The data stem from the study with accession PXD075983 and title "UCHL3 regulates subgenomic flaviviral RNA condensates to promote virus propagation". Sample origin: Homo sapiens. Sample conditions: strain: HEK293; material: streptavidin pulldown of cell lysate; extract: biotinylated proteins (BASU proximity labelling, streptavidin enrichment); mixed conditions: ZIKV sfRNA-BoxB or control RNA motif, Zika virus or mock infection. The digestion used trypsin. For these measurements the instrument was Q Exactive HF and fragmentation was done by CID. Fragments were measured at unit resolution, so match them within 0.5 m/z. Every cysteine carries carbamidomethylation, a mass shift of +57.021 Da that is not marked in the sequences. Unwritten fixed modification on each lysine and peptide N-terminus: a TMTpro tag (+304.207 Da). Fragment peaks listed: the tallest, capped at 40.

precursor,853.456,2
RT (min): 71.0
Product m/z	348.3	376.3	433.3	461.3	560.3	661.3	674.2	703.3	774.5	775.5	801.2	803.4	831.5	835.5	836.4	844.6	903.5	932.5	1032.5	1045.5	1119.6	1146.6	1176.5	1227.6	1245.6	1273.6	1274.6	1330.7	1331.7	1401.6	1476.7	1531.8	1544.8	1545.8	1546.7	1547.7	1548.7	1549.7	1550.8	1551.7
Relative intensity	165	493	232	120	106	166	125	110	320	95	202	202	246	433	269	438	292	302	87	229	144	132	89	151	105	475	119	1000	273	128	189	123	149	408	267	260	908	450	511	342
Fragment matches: 461.3: y4, 560.3: y5, 661.3: y6, 774.5: y7, 903.5: y8, 1032.5: y9, 1119.6: y10, 1176.5: y11, 1273.6: y12, 1330.7: y13, 376.3: b1, 433.3: b2, 803.4: b6, 932.5: b7, 1045.5: b8, 1146.6: b9, 1245.6: b10, 1531.8: b13, 1227.6: b10-18, 348.3: a1, 844.6: p-18^2+, 1274.6: y12 isotope, 1331.7: y13 isotope
Peptide: AGPGSEELTVTNAR, high
PTMs: only the fixed ones | Calculated mass: 1704.8967 Da | Explained intensity: 53% | Protein match: Kinesin-like protein KIFC1 (KIFC1, Q9BW19) | Location: 490-503 | Organism: Homo sapiens